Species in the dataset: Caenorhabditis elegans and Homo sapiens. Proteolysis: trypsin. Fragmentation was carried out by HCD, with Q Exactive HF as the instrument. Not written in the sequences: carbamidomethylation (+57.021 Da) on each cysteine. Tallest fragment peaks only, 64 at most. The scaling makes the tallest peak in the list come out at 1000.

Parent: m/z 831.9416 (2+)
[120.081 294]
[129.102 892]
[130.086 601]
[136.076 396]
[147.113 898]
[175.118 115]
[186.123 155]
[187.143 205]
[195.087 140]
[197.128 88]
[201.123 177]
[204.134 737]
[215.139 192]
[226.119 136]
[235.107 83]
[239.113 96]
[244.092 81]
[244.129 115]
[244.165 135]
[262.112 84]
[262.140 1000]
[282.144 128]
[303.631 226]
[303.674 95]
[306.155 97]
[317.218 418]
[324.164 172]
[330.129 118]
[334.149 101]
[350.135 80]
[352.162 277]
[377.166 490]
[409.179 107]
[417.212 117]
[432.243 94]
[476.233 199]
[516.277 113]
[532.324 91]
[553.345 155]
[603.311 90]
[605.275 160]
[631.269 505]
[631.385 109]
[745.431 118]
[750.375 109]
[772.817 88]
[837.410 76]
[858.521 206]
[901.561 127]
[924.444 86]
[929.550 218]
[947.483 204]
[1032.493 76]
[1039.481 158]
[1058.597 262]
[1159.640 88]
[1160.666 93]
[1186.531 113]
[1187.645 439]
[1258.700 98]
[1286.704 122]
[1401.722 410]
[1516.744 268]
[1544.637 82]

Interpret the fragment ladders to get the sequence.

Charge 2+ and m/z 831.9416 put the neutral mass of the precursor at 1661.869 Da.

Series: y; read from: C-terminus; start: water plus a proton (19.018):
y1 147.113: +128.095 = K
y2 262.140: +115.027 = D
y3 377.166: +115.026 = D
y4 476.233: +99.067 = V
y5 605.275: +129.042 = E
y? 1032.493: +427.218 = an unresolved gap
What remains between the final y ion and the whole peptide (MH+)? 630.38 = an unresolved gap

b series (read from the N-terminus; start 1.007, a proton):
b? 532.324: +531.317 = an unresolved gap
b? 631.385: +99.061 = V
b? 745.431: +114.046 = a mass that would fit N, or G + G
b? 858.521: +113.090 = L/I
b? 929.550: +71.029 = A
b? 1058.597: +129.047 = E
b? 1187.645: +129.048 = E
b? 1286.704: +99.059 = V
b? 1401.722: +115.018 = D
b? 1516.744: +115.022 = D
Step from the last b ion to MH+ less water: 128.12 = K

So far the sequence reads [531.317 Da]V[114.046 Da]LAEEVDDK, with masses in place of the unread parts. Any L could be I.

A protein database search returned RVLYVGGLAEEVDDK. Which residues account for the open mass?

RVLY accounts for the 531.317 gap (calc. 531.317).
GG accounts for the 114.046 gap (calc. 114.043).
Calculated mass 1661.862 Da; observed 1661.869 Da.

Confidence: highly likely
Fragment assignments:
- 129.102: y1-H2O
- 130.086: y1-NH3
- 136.076: imm Y
- 147.113: y1
- 244.129: y2-H2O
- 262.140: y2
- 330.129: int(AEE)
- 377.166: y3
- 476.233: y4
- 532.324: b4
- 605.275: y5
- 631.385: b5
- 745.431: b7
- 750.375: b14-NH3++
- 858.521: b8
- 901.561: a9
- 929.550: b9
- 1032.493: y10
- 1058.597: b10
- 1159.640: a11
- 1187.645: b11
- 1286.704: b12
- 1401.722: b13
- 1516.744: b14